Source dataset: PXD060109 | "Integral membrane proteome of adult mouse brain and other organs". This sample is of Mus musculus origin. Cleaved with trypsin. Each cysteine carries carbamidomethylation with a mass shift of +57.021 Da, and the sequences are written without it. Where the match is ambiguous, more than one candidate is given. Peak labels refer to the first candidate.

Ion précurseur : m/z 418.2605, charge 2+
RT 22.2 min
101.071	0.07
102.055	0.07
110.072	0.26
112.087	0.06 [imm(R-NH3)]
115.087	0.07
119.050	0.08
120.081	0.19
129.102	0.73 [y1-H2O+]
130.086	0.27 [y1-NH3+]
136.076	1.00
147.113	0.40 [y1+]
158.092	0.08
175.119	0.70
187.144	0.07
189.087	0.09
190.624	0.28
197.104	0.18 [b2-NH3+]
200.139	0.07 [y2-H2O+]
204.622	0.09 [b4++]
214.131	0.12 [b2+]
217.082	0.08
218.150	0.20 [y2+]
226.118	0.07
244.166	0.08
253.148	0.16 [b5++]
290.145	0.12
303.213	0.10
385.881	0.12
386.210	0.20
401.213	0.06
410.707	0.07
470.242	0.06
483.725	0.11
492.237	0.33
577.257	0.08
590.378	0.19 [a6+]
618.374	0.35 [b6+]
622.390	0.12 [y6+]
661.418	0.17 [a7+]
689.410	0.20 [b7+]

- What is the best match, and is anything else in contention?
  GRPPPLAK - confident

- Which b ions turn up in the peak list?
  b2, b4, b5, b6 and b7.

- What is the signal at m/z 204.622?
  What appears at m/z 204.622 is b4++, namely the first 4 residues (GRPP), charge 2+.

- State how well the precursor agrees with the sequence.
  Against the calculated m/z of 418.2611, the error is -1.3 ppm.

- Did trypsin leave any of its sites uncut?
  Missed cleavages: none.